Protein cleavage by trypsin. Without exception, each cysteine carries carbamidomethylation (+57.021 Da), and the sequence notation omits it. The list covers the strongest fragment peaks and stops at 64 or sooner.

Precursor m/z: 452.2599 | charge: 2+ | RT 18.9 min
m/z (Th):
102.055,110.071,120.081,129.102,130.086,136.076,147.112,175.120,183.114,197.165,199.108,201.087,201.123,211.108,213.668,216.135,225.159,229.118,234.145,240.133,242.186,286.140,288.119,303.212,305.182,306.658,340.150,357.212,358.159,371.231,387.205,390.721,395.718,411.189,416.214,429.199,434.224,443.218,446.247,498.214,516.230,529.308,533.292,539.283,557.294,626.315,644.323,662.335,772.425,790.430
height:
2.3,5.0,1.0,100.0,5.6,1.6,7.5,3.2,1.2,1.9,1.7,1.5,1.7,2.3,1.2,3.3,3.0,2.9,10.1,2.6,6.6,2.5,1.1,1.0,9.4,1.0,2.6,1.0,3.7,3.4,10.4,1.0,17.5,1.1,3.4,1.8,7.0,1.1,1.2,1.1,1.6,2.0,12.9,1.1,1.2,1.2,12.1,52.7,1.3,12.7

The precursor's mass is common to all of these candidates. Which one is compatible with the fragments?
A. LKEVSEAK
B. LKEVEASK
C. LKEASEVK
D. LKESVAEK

Result: B, LKEVEASK. How many b and y ions match? 8 for A, 10 for B, 8 for C and 7 for D.

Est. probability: 0.99
Ions assigned: 147.11 -> y1; 234.15 -> y2; 305.18 -> y3; 434.22 -> y4; 533.29 -> y5; 662.34 -> y6; 790.43 -> y7; 395.72 -> y7²⁺; 242.19 -> b2; 371.23 -> b3; 129.10 -> y1-H2O; 130.09 -> y1-NH3; 216.14 -> y2-H2O; 416.21 -> y4-H2O; 644.32 -> y6-H2O; 772.43 -> y7-H2O; 387.21 -> y7-NH3²⁺; 225.16 -> b2-NH3; 201.09 -> internal EA; 201.12 -> internal EV-CO; 211.11 -> internal EV-H2O; 229.12 -> internal EV; 288.12 -> internal EAS; 340.15 -> internal EVE-H2O; 357.21 -> internal KEV; 358.16 -> internal EVE; 429.20 -> internal EVEA; 102.06 -> imm. E